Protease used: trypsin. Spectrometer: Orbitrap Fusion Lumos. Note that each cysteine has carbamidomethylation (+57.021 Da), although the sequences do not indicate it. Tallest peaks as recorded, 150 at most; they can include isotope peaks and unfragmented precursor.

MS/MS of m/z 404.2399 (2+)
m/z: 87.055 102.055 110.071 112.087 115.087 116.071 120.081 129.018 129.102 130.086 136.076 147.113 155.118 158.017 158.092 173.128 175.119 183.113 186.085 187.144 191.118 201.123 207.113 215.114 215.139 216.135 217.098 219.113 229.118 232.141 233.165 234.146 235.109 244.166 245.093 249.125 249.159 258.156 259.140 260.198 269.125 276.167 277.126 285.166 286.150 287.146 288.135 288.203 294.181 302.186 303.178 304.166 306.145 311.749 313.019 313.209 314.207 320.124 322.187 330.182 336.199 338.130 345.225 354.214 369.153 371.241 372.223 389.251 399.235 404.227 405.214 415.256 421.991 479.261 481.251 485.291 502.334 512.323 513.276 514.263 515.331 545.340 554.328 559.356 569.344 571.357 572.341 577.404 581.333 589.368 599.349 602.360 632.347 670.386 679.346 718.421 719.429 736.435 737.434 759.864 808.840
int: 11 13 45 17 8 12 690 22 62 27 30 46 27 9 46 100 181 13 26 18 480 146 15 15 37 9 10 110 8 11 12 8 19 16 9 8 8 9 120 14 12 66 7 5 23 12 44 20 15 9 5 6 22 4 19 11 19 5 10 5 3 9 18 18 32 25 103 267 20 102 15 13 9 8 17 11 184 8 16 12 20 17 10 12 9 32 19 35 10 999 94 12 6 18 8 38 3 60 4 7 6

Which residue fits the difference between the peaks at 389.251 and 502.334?
They sit 113.083 apart, and that matches leucine or isoleucine (L/I) (residue mass 113.084).

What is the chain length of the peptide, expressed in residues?
It has 7 residues.

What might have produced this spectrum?
1. AFSILTR: 99%

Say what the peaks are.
[(112.09, "immonium R-NH3"), (120.08, "immonium F"), (158.09, "y1-NH3"), (173.13, "SI-CO internal"), (175.12, "y1"), (183.11, "SI-H2O internal"), (187.14, "LT-CO internal"), (191.12, "a2"), (201.12, "SI internal"), (207.11, "FS-CO internal"), (215.14, "LT internal"), (217.10, "FS-H2O internal"), (219.11, "b2"), (235.11, "FS internal"), (258.16, "y2-H2O"), (259.14, "y2-NH3"), (276.17, "y2"), (288.14, "b3-H2O"), (306.15, "b3"), (314.21, "SIL internal"), (371.24, "y3-H2O"), (372.22, "y3-NH3"), (389.25, "y3"), (415.26, "SILT internal"), (502.33, "y4"), (571.36, "y5-H2O"), (572.34, "y5-NH3"), (589.37, "y5"), (718.42, "y6-H2O"), (719.43, "y6-H2O isotope"), (736.44, "y6"), (737.43, "y6 isotope")]